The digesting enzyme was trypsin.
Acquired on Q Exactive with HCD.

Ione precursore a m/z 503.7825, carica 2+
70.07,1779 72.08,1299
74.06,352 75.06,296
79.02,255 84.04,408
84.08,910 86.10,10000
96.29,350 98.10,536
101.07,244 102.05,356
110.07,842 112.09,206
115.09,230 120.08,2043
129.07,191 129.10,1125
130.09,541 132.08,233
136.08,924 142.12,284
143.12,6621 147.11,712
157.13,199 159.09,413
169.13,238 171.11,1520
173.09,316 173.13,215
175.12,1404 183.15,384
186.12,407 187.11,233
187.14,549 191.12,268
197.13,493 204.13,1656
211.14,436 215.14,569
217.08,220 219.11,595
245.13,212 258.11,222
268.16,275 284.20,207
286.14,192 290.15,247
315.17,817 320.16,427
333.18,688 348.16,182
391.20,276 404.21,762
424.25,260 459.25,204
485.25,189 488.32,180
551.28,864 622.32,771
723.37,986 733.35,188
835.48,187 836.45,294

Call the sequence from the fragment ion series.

The precursor ion at m/z 503.7825 carries charge 2+, so its neutral mass is 1005.550 Da.

y-ion series, C-terminus onward, starting at 19.018 (water plus a proton):
y1 147.11: +128.09 = K
y2 204.13: +57.02 = G
y3 333.18: +129.05 = E
y4 404.21: +71.03 = A
y5 551.28: +147.07 = F
y6 622.32: +71.04 = A
y7 723.37: +101.05 = T
y8 836.45: +113.08 = L/I
The whole peptide (MH+) lies 170.11 above the last y ion, matching perhaps A + V, or G + L/I (order unknown)

Reading the b ions from the N-terminus, with a proton (1.007) as the start:
b2 171.11: +170.10 = perhaps A + V, or G + L/I (order unknown)
b3 284.20: +113.09 = L/I

From these steps alone: {170.10}LTAFAEGK. L is written for L/I.

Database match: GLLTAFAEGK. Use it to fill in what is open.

The gap of 170.10 is GL, calculated 170.106.
Peptide mass: 1005.549 Da (calculated).

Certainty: secure, 99%
Ion assignments: 147.11 (y(1)) | 204.13 (y(2)) | 333.18 (y(3)) | 404.21 (y(4)) | 551.28 (y(5)) | 622.32 (y(6)) | 723.37 (y(7)) | 836.45 (y(8)) | 171.11 (b(2)) | 284.20 (b(3)) | 129.10 (y(1)-H2O) | 130.09 (y(1)-NH3) | 186.12 (y(2)-H2O) | 187.11 (y(2)-NH3) | 315.17 (y(3)-H2O) | 143.12 (a(2)) | 173.09 (int(TA)) | 187.14 (int(LT-CO)) | 191.12 (int(AF-CO)) | 197.13 (int(LT-H2O)) | 215.14 (int(LT)) | 219.11 (int(AF)) | 258.11 (int(AEG)) | 290.15 (int(AFA)) | 320.16 (int(TAF)) | 348.16 (int(FAE)) | 391.20 (int(TAFA)) | 74.06 (Imm-T) | 84.04 (Imm-E-H2O) | 84.08 (Imm-K-NH3) | 86.10 (Imm-L/I) | 102.05 (Imm-E) | 120.08 (Imm-F)